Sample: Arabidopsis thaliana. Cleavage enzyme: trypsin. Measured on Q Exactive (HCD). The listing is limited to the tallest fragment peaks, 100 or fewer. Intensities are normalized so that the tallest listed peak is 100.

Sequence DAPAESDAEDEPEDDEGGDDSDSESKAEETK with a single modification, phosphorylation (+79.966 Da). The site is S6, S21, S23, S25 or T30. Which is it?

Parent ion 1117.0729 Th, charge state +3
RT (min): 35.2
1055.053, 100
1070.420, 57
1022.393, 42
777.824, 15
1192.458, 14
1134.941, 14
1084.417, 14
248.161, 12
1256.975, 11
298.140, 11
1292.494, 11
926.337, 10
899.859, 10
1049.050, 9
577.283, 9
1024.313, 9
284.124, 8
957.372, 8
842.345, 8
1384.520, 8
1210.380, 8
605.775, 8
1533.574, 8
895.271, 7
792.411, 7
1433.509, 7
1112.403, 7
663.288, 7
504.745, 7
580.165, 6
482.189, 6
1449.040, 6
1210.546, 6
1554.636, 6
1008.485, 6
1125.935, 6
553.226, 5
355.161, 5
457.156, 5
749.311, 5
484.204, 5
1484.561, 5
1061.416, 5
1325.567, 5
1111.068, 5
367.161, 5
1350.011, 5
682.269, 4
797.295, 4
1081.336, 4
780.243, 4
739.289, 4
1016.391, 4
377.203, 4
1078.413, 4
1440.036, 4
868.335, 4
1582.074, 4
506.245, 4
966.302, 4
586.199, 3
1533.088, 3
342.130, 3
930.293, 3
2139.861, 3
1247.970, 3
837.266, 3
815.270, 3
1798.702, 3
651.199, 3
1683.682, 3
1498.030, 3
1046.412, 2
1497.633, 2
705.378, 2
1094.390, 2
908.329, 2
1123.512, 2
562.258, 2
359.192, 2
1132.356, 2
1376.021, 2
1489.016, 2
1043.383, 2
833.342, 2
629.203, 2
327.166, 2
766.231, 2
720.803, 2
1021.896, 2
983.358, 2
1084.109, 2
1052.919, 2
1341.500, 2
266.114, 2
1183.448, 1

y(15) 2+ at 777.824, y(20) 2+ at 1070.420 and y(22) 2+ at 1192.458 can be matched with the modification on S6, but not with it on S21. The ions y(15) 2+ at 777.824, y(21) 2+ at 1134.941 and y(22) 2+ at 1192.458 fit S6 and not S23. There is a fit between y(15) 2+ at 777.824, y(21) 2+ at 1134.941 and y(22) 2+ at 1192.458 and S6, and none between y(15) 2+ at 777.824, y(21) 2+ at 1134.941 and y(22) 2+ at 1192.458 and S25. The modification lies on S6, hence DAPAES[+79.9663]DAEDEPEDDEGGDDSDSESKAEETK.

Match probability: 0.99
Assignments:
248.161 y(2)
377.203 y(3)
506.245 y(4)
577.283 y(5)
705.378 y(6)
792.411 y(7)
1008.485 y(9)
504.745 y(9) 2+
1123.512 y(10)
562.258 y(10) 2+
1210.546 y(11)
605.775 y(11) 2+
1325.567 y(12)
663.288 y(12) 2+
720.803 y(13) 2+
749.311 y(14) 2+
1554.636 y(15)
777.824 y(15) 2+
1683.682 y(16)
842.345 y(16) 2+
1798.702 y(17)
899.859 y(17) 2+
957.372 y(18) 2+
1021.896 y(19) 2+
1070.420 y(20) 2+
1134.941 y(21) 2+
1192.458 y(22) 2+
1256.975 y(23) 2+
1292.494 y(24) 2+
1350.011 y(25) 2+
1433.509 y(26) 2+
1498.030 y(27) 2+
1582.074 y(29) 2+
1055.053 y(29) 3+
284.124 b(3)
355.161 b(4)
484.204 b(5)
651.199 b(6)
766.231 b(7)
837.266 b(8)
966.302 b(9)
1081.336 b(10)
1210.380 b(11)
359.192 y(3)-H2O
833.342 y(16)-H2O 2+
1061.416 y(20)-H2O 2+
1125.935 y(21)-H2O 2+
1183.448 y(22)-H2O 2+
1247.970 y(23)-H2O 2+
1341.500 y(25)-NH3 2+
1384.520 y(26)-H3PO4 2+
1449.040 y(27)-H3PO4 2+
1489.016 y(27)-H2O 2+
1484.561 y(28)-H3PO4 2+
1533.088 y(29)-H3PO4 2+
266.114 b(3)-H2O
553.226 b(6)-H3PO4
739.289 b(8)-H3PO4
868.335 b(9)-H3PO4
983.358 b(10)-H3PO4
1112.403 b(11)-H3PO4
327.166 a(4)
1084.417 p-H3PO4 3+
1111.068 p-H2O 3+
298.140 PAE internal
342.130 DEP internal
457.156 PEDD internal
580.165 PAES[+79.9663]D internal
586.199 PEDDE internal